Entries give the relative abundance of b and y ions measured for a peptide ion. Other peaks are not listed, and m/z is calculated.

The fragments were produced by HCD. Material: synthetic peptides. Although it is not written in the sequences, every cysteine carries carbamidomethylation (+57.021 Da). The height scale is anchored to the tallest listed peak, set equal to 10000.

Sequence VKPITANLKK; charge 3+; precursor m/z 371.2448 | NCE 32
147.11(3000) (y1), 228.17(1600) (b2), 251.67(100) (y4++), 270.18(100) (b5++), 275.21(4199) (y2)
287.19(200) (y5++), 337.71(700) (y6++), 388.29(1899) (y3), 394.26(400) (y7++), 442.78(3000) (y8++)
502.33(2000) (y4), 506.83(300) (y9++), 573.37(2300) (y5), 674.42(10000) (y6), 787.50(3301) (y7)
884.56(400) (y8)

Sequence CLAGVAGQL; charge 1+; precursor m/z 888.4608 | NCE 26
260.16(500) (y2), 274.12(2000) (b2), 317.18(1100) (y3), 345.16(2600) (b3), 388.22(1899) (y4)
402.18(5098) (b4), 487.29(1000) (y5), 501.25(10000) (b5), 572.29(7700) (b6), 615.35(2800) (y7)
629.31(2400) (b7), 757.37(5200) (b8)

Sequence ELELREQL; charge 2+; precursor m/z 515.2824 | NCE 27
132.10(2300) (y1), 243.13(3301) (b2), 260.16(300) (y2), 372.18(900) (b3), 385.71(300) (b6++)
389.20(100) (y3), 394.22(200) (y6++), 450.76(200) (y7++), 545.30(4099) (y4), 641.36(2000) (b5)
658.39(5298) (y5), 770.40(2300) (b6), 787.43(10000) (y6), 898.46(800) (b7), 900.51(600) (y7)

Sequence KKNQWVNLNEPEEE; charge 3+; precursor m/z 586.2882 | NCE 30
129.10(1600) (b2++), 148.06(10000) (y1), 257.20(200) (b2), 277.10(1700) (y2), 392.73(200) (b6++)
449.75(400) (b7++), 499.30(400) (b4), 503.20(1400) (y4), 506.29(600) (b8++), 563.31(1500) (b9++)
627.83(7002) (b10++), 676.36(1500) (b11++), 685.38(700) (b5), 740.88(4399) (b12++), 784.45(1100) (b6)
805.40(1899) (b13++), 898.49(600) (b7), 1011.57(800) (b8), 1125.62(600) (b9), 1254.66(1300) (b10)

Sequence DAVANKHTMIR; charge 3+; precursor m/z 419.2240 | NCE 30
175.12(2500) (y1), 187.07(4900) (b2), 286.14(600) (b3), 288.20(600) (y2), 329.18(1500) (y5++)
393.23(1500) (y6++), 419.24(3799) (y3), 450.25(2700) (y7++), 484.73(2200) (b9++), 485.77(10000) (y8++)
520.29(5200) (y4), 535.30(7100) (y9++), 570.82(400) (y10++), 657.35(7900) (y5), 785.45(1100) (y6)
899.49(800) (y7)

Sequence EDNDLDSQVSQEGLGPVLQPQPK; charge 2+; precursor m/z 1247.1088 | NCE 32
147.11(300) (y1), 244.17(5698) (y2), 245.08(300) (b2), 359.12(300) (b3), 372.22(300) (y3)
469.28(10000) (y4), 474.15(1700) (b4), 587.23(900) (b5), 597.34(1600) (y5), 702.26(1200) (b6)
710.42(1899) (y6), 789.29(500) (b7), 906.54(2900) (y8), 917.35(900) (b8), 963.56(6401) (y9)
1016.42(1000) (b9), 1076.65(900) (y10), 1103.45(300) (b10), 1133.67(4099) (y11), 1262.71(2300) (y12)
1360.55(300) (b12), 1390.77(900) (y13), 1477.80(5498) (y14), 1576.87(1600) (y15), 1704.93(400) (y16)
1791.96(600) (y17), 1906.99(300) (y18)

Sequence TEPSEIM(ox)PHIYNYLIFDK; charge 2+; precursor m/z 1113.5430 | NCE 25
147.11(400) (y1), 231.10(100) (b2), 262.14(500) (y2), 409.21(1700) (y3), 522.29(700) (y4)
544.22(100) (b5), 635.38(200) (y5), 657.31(700) (b6), 785.39(400) (y12++), 804.34(1100) (b7)
841.93(500) (y13++), 852.90(200) (b14++), 906.46(200) (y14++), 909.44(400) (b15++), 912.48(200) (y7)
998.50(10000) (y16++), 1038.46(200) (b9), 1040.49(600) (b17++), 1063.02(200) (y17++), 1075.55(800) (y8)
1151.54(500) (b10), 1188.63(200) (y9), 1422.74(3101) (y11), 1569.78(1000) (y12), 1682.86(400) (y13)
1704.79(200) (b14), 1817.88(800) (b15), 1964.95(200) (b16)

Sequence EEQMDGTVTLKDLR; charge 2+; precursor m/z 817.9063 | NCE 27
175.12(600) (y1), 259.09(400) (b2), 288.20(10000) (y2), 387.15(2400) (b3), 403.23(1801) (y3)
501.80(1100) (y9++), 518.19(500) (b4), 531.32(1500) (y4), 559.31(500) (y10++), 624.83(800) (y11++)
633.22(1100) (b5), 644.41(1100) (y5), 688.86(2500) (y12++), 690.24(100) (b6), 745.46(3000) (y6)
753.39(1100) (y13++), 791.29(200) (b7), 844.53(1899) (y7), 890.36(200) (b8), 945.57(800) (y8)
1002.59(5298) (y9), 1117.62(4099) (y10), 1248.66(2500) (y11), 1347.61(3401) (b12), 1376.72(300) (y12)
1460.69(100) (b13)

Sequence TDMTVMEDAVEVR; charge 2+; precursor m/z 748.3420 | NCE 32
175.12(1300) (y1), 217.08(3601) (b2), 274.19(2000) (y2), 348.12(1500) (b3), 403.23(900) (y3)
449.17(1400) (b4), 502.30(500) (y4), 548.24(500) (b5), 573.34(2700) (y5), 688.36(2400) (y6)
817.41(3799) (y7), 948.45(10000) (y8), 1047.51(3999) (y9), 1148.56(2900) (y10), 1279.60(600) (y11)

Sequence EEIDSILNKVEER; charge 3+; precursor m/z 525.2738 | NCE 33
175.12(1899) (y1), 259.09(1200) (b2), 304.16(1100) (y2), 330.69(600) (y5++), 387.71(1100) (y6++)
433.20(2000) (y3), 444.25(3000) (y7++), 500.79(1500) (y8++), 532.27(2900) (y4), 544.31(5400) (y9++)
601.82(10000) (y10++), 658.36(4399) (y11++), 660.37(1801) (y5), 700.35(100) (b12++), 722.89(100) (y12++)
774.41(4099) (y6), 887.49(3000) (y7), 1000.58(300) (y8), 1087.61(300) (y9)

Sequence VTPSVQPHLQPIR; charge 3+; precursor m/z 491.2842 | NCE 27
175.12(294) (y1), 201.12(2353) (b2), 382.23(294) (y6++), 385.26(882) (y3), 430.76(1324) (y7++)
494.79(441) (y8++), 513.31(735) (y4), 544.32(1029) (y9++), 587.84(2940) (y10++), 592.82(441) (b11++)
626.40(588) (y5), 636.36(10000) (y11++), 686.89(294) (y12++), 763.46(294) (y6), 860.51(3381) (y7)
988.57(441) (y8)

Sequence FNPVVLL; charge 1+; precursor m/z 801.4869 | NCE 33
262.12(10000) (b2), 344.25(700) (y3), 359.17(5000) (b3), 458.24(6001) (b4), 540.38(2000) (y5)
557.31(2800) (b5), 670.39(700) (b6)

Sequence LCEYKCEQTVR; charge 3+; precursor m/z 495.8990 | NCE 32
175.12(2700) (y1), 274.12(2600) (b2), 274.19(1100) (y2), 375.24(2800) (y3), 396.69(300) (y6++)
403.16(500) (b3), 460.73(4700) (y7++), 503.29(2900) (y4), 542.27(4399) (y8++), 566.23(100) (b4)
606.79(2400) (y9++), 632.34(3000) (y5), 686.80(10000) (y10++), 792.37(7798) (y6), 920.46(2300) (y7)
1083.53(1400) (y8)